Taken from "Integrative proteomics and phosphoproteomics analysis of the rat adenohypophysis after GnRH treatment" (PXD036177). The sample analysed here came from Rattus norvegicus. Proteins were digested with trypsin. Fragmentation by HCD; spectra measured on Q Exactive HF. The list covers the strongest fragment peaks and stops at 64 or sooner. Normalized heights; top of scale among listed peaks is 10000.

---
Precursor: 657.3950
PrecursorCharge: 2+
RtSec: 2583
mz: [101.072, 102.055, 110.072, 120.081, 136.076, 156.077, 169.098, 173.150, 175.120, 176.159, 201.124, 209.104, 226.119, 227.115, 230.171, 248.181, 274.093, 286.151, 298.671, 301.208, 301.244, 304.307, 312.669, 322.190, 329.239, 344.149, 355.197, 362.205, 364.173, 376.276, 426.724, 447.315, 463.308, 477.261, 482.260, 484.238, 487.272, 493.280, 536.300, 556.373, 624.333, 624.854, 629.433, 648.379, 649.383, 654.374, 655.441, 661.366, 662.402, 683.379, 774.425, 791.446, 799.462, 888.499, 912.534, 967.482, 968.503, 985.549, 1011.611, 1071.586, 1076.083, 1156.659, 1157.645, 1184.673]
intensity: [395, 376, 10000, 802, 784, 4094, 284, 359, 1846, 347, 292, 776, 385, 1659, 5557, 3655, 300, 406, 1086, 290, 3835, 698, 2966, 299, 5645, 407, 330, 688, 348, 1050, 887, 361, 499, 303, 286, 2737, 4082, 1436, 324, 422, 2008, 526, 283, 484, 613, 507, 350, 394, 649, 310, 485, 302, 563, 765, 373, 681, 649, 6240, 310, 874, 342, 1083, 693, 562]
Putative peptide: [+229.1629]-VPPEFLVQR [0.99]
Mods: a TMT 6/10/11-plex tag on the N-terminus
Chemical formula: C59[13C]4H101N14[15N]O15
Error: +3.7 ppm
Matched intensity: 37%
Bonds covered: 8 of 8
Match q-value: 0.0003
Protein: Mannosyl-oligosaccharide glucosidase (Mogs, O88941)
Species: Rattus norvegicus
Stretches of unproven order: none
Fragment assignments: y1 +R at 175.120, y5 at 662.402, y6 +E at 791.446, y7 +P at 888.499, y8 +P at 985.549, y8 2+ at 493.280, b1 +[+229.1629]-V at 329.239, b5 at 799.462, b6 +L at 912.534, b7 +V at 1011.611, y2-NH3 at 286.151, y6-NH3 at 774.425, a1 at 301.244, PPEFLV internal at 683.379, immonium Q at 101.072, immonium E at 102.055, immonium F at 120.081, tag ion at 230.171